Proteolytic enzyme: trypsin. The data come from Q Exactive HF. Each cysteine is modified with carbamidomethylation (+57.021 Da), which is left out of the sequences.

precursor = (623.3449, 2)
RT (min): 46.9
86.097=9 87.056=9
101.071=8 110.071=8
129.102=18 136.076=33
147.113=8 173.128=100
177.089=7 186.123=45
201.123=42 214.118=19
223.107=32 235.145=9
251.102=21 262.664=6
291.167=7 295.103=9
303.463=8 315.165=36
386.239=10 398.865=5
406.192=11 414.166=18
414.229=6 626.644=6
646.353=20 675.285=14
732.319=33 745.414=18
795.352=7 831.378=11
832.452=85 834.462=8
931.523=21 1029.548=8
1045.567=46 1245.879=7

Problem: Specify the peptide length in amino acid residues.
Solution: It has 12 residues.

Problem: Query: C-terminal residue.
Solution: Lysine [K].

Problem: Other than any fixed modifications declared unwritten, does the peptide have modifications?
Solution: None to report.

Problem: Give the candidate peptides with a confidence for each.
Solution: TVNVSVNNAVTK
Probability: 0.99

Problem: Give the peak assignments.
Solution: immonium N 87.056 | y1-H2O 129.102 | y1 147.113 | a2 173.128 | internal VN-CO 186.123 | b2 201.123 | internal VN 214.118 | b3 315.165 | a4 386.239 | b4 414.229 | y6 646.353 | y7 745.414 | y8 832.452 | y9 931.523 | y10 1045.567

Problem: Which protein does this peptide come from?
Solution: Membrane serine protease Do (BATR1942_18270, A0ABN3ZEK9), residues 67 to 78.